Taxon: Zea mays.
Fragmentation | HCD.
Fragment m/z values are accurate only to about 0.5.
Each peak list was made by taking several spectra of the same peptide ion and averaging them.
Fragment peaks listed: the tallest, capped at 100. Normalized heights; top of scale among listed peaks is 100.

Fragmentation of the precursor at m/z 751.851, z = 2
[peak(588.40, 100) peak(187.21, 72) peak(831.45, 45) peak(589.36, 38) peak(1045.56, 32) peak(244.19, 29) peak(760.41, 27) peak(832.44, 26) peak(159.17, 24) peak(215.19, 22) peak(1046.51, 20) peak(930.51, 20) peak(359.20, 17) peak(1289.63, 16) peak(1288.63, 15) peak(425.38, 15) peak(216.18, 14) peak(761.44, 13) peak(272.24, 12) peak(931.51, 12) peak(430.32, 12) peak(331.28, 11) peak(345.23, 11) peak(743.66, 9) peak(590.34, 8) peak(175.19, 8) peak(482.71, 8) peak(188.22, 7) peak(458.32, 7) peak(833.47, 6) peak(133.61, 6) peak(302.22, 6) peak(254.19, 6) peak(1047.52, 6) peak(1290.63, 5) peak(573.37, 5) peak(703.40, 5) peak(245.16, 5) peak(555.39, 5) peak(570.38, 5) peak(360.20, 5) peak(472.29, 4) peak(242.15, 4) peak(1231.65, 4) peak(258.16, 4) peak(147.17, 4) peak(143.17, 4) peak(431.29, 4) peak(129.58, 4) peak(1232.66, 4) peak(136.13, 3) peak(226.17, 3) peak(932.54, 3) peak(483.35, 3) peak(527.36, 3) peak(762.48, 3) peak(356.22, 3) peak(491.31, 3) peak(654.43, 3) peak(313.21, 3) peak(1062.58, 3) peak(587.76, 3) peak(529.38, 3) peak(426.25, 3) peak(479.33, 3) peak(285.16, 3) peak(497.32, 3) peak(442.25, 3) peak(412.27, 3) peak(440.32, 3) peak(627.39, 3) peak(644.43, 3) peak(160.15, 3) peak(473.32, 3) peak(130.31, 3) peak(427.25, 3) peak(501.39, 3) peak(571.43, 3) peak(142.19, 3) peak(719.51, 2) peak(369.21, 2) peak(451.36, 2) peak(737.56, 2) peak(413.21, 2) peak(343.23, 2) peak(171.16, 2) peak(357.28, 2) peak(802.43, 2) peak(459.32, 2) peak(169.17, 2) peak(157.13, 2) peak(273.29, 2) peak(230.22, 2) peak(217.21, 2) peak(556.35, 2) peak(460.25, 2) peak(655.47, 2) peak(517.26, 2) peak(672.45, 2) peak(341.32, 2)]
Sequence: TLGWDVAGDPC[+57.0215]SPK 99%
PTMs: carbamidomethylation on C11
Chemical formula: C65H99N17O22S
Share of listed intensity explained: 66%
Bonds covered: 11 of 13
Residues the ladder does not order: T1-L2, S12-P13
Annotation:
* 147.17 = y1
* 159.17 = immonium W
* 187.21 = a2
* 215.19 = b2
* 244.19 = y2 or a3
* 254.19 = b3-H2O
* 272.24 = b3
* 331.28 = y3
* 430.32 = a4
* 440.32 = b4-H2O
* 458.32 = b4
* 459.32 = b4 isotope
* 491.31 = y4
* 555.39 = b5-H2O
* 570.38 = y5-H2O
* 573.37 = b5
* 588.40 = y5
* 589.36 = y5 isotope
* 644.43 = a6
* 654.43 = b6-H2O
* 672.45 = b6
* 703.40 = y6
* 760.41 = y7
* 761.44 = y7 isotope
* 831.45 = y8
* 832.44 = y8 isotope
* 930.51 = y9
* 931.51 = y9 isotope
* 1045.56 = y10
* 1046.51 = y10 isotope
* 1288.63 = y12